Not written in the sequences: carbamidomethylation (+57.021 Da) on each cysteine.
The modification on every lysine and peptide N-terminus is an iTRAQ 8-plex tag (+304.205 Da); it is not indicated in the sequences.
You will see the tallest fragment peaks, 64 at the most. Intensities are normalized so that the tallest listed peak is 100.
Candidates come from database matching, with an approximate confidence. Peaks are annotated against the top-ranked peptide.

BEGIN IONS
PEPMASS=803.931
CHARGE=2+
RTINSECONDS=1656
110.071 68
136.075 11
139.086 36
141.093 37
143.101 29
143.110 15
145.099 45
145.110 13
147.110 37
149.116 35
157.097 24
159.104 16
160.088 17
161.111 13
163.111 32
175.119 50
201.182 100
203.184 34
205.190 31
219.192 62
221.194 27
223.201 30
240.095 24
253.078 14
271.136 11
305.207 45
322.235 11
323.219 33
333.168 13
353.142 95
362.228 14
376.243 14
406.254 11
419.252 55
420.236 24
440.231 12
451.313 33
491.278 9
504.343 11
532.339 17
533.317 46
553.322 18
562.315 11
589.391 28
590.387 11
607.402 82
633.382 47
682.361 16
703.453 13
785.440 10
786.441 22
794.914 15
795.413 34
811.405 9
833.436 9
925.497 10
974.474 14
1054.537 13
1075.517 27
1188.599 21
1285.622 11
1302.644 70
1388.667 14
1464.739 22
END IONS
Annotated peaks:
immonium H	110.07
immonium Y	136.08
y1	175.12
y5-17(2+)	333.17
b1	419.25
y3	440.23
a2	504.34
b2	532.34
y4	553.32
b3	633.38
y5	682.36
prec-18(2+)	794.91
prec-17(2+)	795.41
y6	811.41
b5	925.50
y7	974.47
b6	1054.54
y8	1075.52
y9	1188.60
Candidates, best first:
  NLTYEELHQR 0.99
Mods: only the fixed ones
Matched intensity: 26%
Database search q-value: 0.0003
Measured neutral mass: 1605.847 Da

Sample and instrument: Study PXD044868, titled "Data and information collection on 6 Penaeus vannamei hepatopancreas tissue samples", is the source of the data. This sample is of Penaeus vannamei origin. Conditions of this sample: material: hepatopancreas; treatment: white spot syndrome virus infection; time: 12 h post infection. Protease for the digest: trypsin. Data were collected on Q Exactive HF.